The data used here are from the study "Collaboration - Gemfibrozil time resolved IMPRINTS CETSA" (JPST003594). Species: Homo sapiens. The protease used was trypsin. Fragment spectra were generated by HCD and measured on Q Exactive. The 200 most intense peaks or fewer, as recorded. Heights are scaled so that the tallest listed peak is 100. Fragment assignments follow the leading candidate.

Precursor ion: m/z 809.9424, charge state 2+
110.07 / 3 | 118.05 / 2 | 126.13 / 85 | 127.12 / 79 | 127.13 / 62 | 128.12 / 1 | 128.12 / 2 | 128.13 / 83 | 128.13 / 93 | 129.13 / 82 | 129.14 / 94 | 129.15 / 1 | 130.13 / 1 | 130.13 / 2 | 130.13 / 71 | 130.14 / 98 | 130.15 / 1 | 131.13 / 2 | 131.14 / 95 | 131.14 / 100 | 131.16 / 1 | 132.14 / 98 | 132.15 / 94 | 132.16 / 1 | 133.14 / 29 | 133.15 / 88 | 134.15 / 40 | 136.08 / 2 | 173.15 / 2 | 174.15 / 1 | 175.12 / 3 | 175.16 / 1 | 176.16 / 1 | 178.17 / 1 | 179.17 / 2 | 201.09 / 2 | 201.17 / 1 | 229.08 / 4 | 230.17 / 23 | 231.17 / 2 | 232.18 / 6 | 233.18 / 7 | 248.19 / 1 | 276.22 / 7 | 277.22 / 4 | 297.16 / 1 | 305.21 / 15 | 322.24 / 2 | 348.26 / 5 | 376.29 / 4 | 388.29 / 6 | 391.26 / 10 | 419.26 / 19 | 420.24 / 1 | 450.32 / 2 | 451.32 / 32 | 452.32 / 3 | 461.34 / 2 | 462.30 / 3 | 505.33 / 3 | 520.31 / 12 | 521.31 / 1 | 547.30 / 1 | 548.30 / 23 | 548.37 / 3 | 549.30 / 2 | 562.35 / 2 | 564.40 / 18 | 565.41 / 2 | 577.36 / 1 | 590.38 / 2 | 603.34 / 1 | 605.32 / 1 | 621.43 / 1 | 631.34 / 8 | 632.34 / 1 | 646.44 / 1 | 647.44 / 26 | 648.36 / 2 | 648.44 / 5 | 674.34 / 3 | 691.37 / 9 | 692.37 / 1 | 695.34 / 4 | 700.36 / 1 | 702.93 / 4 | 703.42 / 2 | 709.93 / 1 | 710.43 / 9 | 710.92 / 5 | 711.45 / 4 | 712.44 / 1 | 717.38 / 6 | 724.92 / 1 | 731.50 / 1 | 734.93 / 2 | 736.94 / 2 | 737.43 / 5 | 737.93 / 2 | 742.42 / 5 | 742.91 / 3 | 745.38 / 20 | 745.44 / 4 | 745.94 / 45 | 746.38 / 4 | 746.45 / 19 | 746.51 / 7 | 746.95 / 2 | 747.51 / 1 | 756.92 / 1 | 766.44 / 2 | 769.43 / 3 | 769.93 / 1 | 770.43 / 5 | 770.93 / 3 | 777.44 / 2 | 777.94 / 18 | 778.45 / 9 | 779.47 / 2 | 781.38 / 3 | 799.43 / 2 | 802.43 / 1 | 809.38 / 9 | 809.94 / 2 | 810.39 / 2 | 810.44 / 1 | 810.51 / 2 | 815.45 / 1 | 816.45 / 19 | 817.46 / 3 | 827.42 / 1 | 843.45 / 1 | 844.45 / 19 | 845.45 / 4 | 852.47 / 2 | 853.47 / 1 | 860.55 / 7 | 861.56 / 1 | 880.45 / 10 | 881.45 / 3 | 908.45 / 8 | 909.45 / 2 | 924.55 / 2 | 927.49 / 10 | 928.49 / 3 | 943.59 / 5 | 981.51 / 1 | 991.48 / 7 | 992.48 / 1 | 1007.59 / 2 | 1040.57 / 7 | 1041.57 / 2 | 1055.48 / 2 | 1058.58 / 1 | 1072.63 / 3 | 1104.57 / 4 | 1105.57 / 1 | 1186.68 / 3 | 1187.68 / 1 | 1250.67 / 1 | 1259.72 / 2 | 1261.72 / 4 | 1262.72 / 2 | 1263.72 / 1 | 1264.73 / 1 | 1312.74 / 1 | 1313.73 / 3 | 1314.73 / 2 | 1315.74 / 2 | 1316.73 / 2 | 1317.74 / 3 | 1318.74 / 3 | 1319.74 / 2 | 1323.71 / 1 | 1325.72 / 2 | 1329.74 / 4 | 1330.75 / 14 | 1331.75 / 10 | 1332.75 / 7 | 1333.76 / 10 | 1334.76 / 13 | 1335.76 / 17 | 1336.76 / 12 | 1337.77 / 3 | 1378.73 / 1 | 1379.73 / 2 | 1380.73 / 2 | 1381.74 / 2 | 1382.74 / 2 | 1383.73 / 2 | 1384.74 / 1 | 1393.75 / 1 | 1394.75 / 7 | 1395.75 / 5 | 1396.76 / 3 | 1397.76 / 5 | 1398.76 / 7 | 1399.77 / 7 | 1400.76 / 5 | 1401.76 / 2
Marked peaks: y1 +K[+304.2071] at 451.32, y2 +L at 564.40, y5 +NVM[+15.9949] at 924.55, b1 +[+304.2071]-N at 419.26, b2 +E at 548.30, b3 +M[+15.9949] at 695.34, b5 +NV at 908.45, b6 +M[+15.9949] at 1055.48, y3-64 at 647.44, y4-64 at 746.51, y5-64 at 860.55, y6-64 at 1007.59, b3-64 at 631.34, b4-64 at 745.38, b5-64 at 844.45, b6-64 at 991.48, b7-64 at 1104.57, a1 at 391.26, a2 at 520.31, a5 at 880.45, precursor-64^2 at 777.94, precursor^2 at 809.94, tag ion at 305.21, reporter ion at 126.13, reporter ion at 127.12, reporter ion at 127.13, reporter ion at 128.12, reporter ion at 128.13, reporter ion at 128.13, reporter ion at 129.13, reporter ion at 129.14, reporter ion at 130.13, reporter ion at 130.13, reporter ion at 130.13, reporter ion at 130.14, reporter ion at 131.13, reporter ion at 131.14, reporter ion at 131.14, reporter ion at 132.14, reporter ion at 132.15, reporter ion at 133.14, reporter ion at 133.15, reporter ion at 134.15, y1+i at 452.32, a2+i at 521.31, b2+i at 549.30, y2+i at 565.41, b3-64+i at 632.34, y3-64+i at 648.44, b4-64+i at 746.38, y4-64+i at 747.51, precursor-64^2+i at 778.45, precursor^2+i at 810.44, b5-64+i at 845.45, y5-64+i at 861.56, a5+i at 881.45, b5+i at 909.45, b6-64+i at 992.48, b7-64+i at 1105.57
Peptide call: [+304.2071]-NEM[+15.9949]NVM[+15.9949]LK[+304.2071] - 99%
Chemical formula: C56[13C]14H121N13[15N]4O21S2; Explained intensity: 75%; From protein: Inositol monophosphatase 1 (IMPA1, P29218); Residues the ladder does not order: N4-V5